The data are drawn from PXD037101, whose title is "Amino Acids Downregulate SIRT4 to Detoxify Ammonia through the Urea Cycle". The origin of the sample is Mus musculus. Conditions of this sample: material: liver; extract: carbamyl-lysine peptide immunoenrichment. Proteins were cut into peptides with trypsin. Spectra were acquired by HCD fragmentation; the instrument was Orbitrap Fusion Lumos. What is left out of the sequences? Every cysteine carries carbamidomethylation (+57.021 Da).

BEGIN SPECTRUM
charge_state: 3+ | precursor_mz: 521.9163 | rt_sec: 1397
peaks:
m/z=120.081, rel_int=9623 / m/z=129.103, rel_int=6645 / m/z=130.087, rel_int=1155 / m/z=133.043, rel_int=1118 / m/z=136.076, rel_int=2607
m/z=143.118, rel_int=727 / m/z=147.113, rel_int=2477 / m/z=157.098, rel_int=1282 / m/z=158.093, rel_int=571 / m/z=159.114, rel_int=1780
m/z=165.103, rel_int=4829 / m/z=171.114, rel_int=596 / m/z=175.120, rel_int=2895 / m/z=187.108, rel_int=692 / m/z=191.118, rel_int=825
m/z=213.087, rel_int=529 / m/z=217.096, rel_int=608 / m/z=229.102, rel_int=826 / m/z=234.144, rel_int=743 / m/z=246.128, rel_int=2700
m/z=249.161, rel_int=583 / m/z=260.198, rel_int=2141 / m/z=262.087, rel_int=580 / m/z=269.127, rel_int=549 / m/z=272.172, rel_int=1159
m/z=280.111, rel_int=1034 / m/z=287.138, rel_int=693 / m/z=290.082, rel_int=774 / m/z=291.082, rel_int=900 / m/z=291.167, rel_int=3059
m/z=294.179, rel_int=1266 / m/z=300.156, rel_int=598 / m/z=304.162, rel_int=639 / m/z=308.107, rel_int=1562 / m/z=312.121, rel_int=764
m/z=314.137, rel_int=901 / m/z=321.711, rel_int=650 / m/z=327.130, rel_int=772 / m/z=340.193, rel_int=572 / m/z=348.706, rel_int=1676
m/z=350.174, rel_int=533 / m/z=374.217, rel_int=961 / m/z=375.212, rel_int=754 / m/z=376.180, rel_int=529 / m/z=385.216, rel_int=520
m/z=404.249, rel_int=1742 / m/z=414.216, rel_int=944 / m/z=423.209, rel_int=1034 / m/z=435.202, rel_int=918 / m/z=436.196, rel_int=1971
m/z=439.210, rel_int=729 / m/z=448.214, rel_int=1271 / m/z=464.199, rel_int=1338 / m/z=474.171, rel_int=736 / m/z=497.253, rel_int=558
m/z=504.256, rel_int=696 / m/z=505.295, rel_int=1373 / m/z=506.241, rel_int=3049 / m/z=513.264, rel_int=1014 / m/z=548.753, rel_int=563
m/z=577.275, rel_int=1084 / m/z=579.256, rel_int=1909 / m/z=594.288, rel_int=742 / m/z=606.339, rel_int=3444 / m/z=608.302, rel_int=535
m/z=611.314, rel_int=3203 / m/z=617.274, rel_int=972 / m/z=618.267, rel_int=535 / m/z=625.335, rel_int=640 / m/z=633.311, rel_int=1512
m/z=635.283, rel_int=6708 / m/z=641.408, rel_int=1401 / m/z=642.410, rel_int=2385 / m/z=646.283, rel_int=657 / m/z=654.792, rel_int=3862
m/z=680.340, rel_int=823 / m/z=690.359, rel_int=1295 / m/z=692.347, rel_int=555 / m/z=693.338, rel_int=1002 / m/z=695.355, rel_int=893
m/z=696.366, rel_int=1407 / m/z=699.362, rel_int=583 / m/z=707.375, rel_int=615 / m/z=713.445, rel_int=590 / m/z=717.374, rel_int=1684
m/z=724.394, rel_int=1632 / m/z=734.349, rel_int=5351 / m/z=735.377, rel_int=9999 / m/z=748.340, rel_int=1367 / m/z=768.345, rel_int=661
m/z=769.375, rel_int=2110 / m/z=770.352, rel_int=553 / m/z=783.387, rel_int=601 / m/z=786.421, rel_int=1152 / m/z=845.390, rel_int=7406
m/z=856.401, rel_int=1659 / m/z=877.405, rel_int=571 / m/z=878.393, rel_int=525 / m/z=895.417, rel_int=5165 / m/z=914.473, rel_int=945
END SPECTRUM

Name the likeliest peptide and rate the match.
GVVPDNHPN[Deamidated]CVGAAR
Chance of being right: 0.98
Other contenders: none close

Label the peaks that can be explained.
175.120	y1
374.217	y4
633.311	y6
748.340	y7
845.390	y8
423.209	y8(2+)
548.753	y10(2+)
654.792	y12(2+)
157.098	b2
158.093	y1-NH3
646.283	y12-NH3(2+)
129.103	a2
133.043	imm(C(cam))

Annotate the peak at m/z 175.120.
The m/z 175.120 peak is y1, meaning the last residue (R), charge 1+.

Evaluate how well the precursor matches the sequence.
Computed m/z 521.9159, giving +0.7 ppm error.

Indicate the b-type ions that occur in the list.
b2.

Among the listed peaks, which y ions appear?
y1, y4, y6, y7, y8, y10 and y12.